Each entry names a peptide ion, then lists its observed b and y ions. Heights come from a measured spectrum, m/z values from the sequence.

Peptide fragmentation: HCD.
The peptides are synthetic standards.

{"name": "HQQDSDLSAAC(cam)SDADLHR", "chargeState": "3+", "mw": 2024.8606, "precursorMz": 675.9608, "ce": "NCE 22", "peaks": [[175.119, 18, "y1"], [266.125, 18, "b2"], [306.167, 14, "y5^2"], [312.178, 26, "y2"], [407.196, 19, "y7^2"], [412.680, 7, "b7^2"], [425.262, 9, "y3"], [456.196, 41, "b8^2"], [487.211, 47, "y8^2"], [491.715, 29, "b9^2"], [509.210, 7, "b4"], [522.730, 59, "y9^2"], [527.233, 58, "b10^2"], [540.289, 22, "y4"], [558.249, 30, "y10^2"], [601.765, 28, "y11^2"], [607.249, 19, "b11^2"], [611.326, 30, "y5"], [658.307, 30, "y12^2"], [711.269, 27, "b6"], [726.353, 35, "y6"], [759.336, 5, "y14^2"], [801.310, 9, "b15^2"], [813.385, 75, "y7"], [824.353, 34, "b7"], [880.879, 66, "y16^2"], [911.385, 31, "b8"], [926.382, 29, "b17^2"], [944.908, 32, "y17^2"], [973.416, 100, "y8"], [982.422, 42, "b9"], [1044.453, 61, "y9"], [1053.460, 56, "b10"], [1115.490, 10, "y10"], [1202.522, 7, "y11"]]}

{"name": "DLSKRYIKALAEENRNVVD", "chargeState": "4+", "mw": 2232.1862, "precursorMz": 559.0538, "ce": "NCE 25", "peaks": [[134.045, 15, "y1"], [229.118, 1, "b2"], [233.113, 7, "y2"], [463.601, 1, "b12^3"], [502.798, 1, "b8^2"], [506.616, 1, "b13^3"], [538.317, 2, "b9^2"], [594.859, 3, "b10^2"], [596.664, 2, "b15^3"], [597.323, 1, "y15^3"], [602.326, 6, "y5"], [630.377, 3, "b11^2"], [634.678, 48, "b16^3"], [667.701, 100, "b17^3"], [669.032, 1, "y17^3"], [694.898, 2, "b12^2"], [700.724, 16, "b18^3"], [716.369, 1, "y6"], [759.420, 1, "b13^2"], [817.431, 1, "y14^2"], [951.513, 4, "b16^2"], [1001.047, 3, "b17^2"]]}

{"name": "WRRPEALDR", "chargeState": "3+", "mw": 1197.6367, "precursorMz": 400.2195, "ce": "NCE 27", "peaks": [[175.119, 59, "y1"], [202.119, 2, "y3^2"], [250.148, 23, "b3^2"], [290.146, 7, "y2"], [343.188, 2, "b2"], [350.685, 10, "y6^2"], [363.196, 18, "b5^2"], [398.714, 7, "b6^2"], [403.230, 22, "y3"], [428.735, 13, "y7^2"], [455.256, 11, "b7^2"], [474.267, 27, "y4"], [499.289, 6, "b3"], [512.770, 100, "b8^2"], [603.310, 5, "y5"], [700.362, 17, "y6"]]}

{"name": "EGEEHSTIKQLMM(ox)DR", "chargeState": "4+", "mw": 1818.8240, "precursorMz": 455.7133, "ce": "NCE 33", "peaks": [[175.119, 68, "y1"], [187.071, 18, "b2"], [284.615, 7, "y4^2"], [290.146, 36, "y2"], [437.181, 100, "y3"], [459.232, 18, "y11^3"], [469.233, 24, "y7^2"], [506.241, 10, "b9^2"], [525.775, 4, "y8^2"], [568.222, 60, "y4"], [619.815, 14, "y10^2"], [681.306, 39, "y5"], [809.364, 28, "y6"], [937.459, 7, "y7"]]}

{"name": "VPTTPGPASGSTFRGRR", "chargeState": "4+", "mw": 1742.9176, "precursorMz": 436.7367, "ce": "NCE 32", "peaks": [[130.085, 4, "y3^3"], [175.119, 30, "y1"], [197.128, 7, "b2"], [298.176, 2, "b3"], [312.842, 2, "y8^3"], [341.853, 11, "y9^3"], [346.209, 1, "y5^2"], [388.242, 1, "y3"], [396.733, 2, "y6^2"], [397.883, 41, "y11^3"], [399.224, 9, "b4"], [416.890, 6, "y12^3"], [440.249, 7, "y7^2"], [449.241, 45, "y13^3"], [468.760, 30, "y8^2"], [482.924, 9, "y14^3"], [512.276, 100, "y9^2"], [544.343, 1, "y4"], [547.794, 72, "y10^2"], [548.957, 2, "y16^3"], [553.298, 34, "b6"], [596.321, 31, "y11^2"], [624.831, 45, "y12^2"], [673.358, 50, "y13^2"], [721.388, 1, "b8"], [723.882, 8, "y14^2"], [774.406, 6, "y15^2"], [808.420, 1, "b9"]]}

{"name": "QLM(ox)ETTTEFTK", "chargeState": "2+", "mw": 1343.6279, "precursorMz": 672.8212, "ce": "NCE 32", "peaks": [[147.113, 56, "y1"], [242.150, 33, "b2"], [248.160, 89, "y2"], [389.185, 6, "b3"], [395.229, 92, "y3"], [518.228, 3, "b4"], [524.271, 36, "y4"], [552.250, 10, "y9^2"], [608.792, 3, "y10^2"], [619.276, 2, "b5"], [625.319, 54, "y5"], [726.367, 93, "y6"], [827.415, 100, "y7"], [956.457, 96, "y8"], [1103.493, 47, "y9"], [1216.577, 6, "y10"]]}

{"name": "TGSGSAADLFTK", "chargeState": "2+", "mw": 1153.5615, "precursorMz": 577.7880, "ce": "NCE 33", "peaks": [[147.113, 35, "y1"], [159.076, 100, "b2"], [246.108, 22, "b3"], [248.160, 36, "y2"], [303.130, 6, "b4"], [390.162, 2, "b5"], [395.229, 34, "y3"], [426.727, 3, "y8^2"], [461.199, 3, "b6"], [498.753, 2, "y10^2"], [508.313, 27, "y4"], [623.340, 27, "y5"], [694.377, 57, "y6"], [760.347, 7, "b9"], [765.414, 52, "y7"], [852.446, 34, "y8"], [909.468, 47, "y9"], [996.500, 36, "y10"], [1053.521, 16, "y11"]]}

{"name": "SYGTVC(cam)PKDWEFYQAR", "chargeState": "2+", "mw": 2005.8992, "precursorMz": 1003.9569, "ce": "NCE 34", "peaks": [[175.119, 13, "y1"], [246.156, 5, "y2"], [251.103, 25, "b2"], [308.124, 13, "b3"], [374.215, 7, "y3"], [409.172, 17, "b4"], [508.240, 4, "b5"], [537.278, 8, "y4"], [621.799, 6, "y9^2"], [670.325, 12, "y10^2"], [684.346, 20, "y5"], [750.340, 20, "y11^2"], [765.324, 2, "b7"], [799.875, 4, "y12^2"], [813.389, 12, "y6"], [850.398, 2, "y13^2"], [878.909, 11, "y14^2"], [960.441, 2, "y15^2"], [999.468, 53, "y7"], [1008.445, 3, "b9"], [1114.495, 35, "y8"], [1242.590, 11, "y9"], [1339.643, 100, "y10"], [1499.674, 42, "y11"], [1598.742, 6, "y12"], [1756.811, 4, "y14"]]}